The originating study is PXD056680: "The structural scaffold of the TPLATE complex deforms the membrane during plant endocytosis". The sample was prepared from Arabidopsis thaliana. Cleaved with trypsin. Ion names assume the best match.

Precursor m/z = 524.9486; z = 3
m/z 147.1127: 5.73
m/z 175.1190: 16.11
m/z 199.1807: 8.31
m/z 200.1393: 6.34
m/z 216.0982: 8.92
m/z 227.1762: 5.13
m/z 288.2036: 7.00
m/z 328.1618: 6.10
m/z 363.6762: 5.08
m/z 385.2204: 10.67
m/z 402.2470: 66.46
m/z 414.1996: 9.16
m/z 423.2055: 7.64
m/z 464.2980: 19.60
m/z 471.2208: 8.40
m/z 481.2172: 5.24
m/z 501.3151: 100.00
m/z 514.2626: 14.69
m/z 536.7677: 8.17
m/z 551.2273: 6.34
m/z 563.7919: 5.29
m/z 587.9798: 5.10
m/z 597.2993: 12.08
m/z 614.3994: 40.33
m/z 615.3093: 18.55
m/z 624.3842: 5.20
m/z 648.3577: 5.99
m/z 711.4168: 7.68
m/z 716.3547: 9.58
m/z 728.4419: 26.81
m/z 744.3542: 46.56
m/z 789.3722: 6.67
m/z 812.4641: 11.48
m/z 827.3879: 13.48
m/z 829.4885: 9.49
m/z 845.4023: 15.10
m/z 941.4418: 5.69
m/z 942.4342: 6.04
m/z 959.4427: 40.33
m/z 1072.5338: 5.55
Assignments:
* 175.1190 = y1 +R
* 288.2036 = y2 +L
* 402.2470 = y3 +N
* 501.3151 = y4 +V
* 614.3994 = y5 +L
* 728.4419 = y6 +N
* 829.4885 = y7 +T
* 385.2204 = b3 +IRD
* 514.2626 = b4 +E
* 615.3093 = b5 +T
* 744.3542 = b6 +E
* 845.4023 = b7 +T
* 423.2055 = b7^2
* 959.4427 = b8 +N
* 1072.5338 = b9 +L
* 536.7677 = b9^2
* 711.4168 = y6-NH3
* 812.4641 = y7-NH3
* 597.2993 = b5-H2O
* 363.6762 = b6-H2O^2
* 827.3879 = b7-H2O
* 414.1996 = b7-H2O^2
* 941.4418 = b8-H2O
* 471.2208 = b8-H2O^2
* 716.3547 = a6
* 216.0982 = int. TN
Leading candidate: IRDETETNLVNLR
Confidence: almost certain
Chemical formula: C65H113N21O24
Backbone bonds with an ion: 10 of 12
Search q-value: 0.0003
Measured neutral mass: 1571.824 Da
Residues the ladder does not order: I1-D3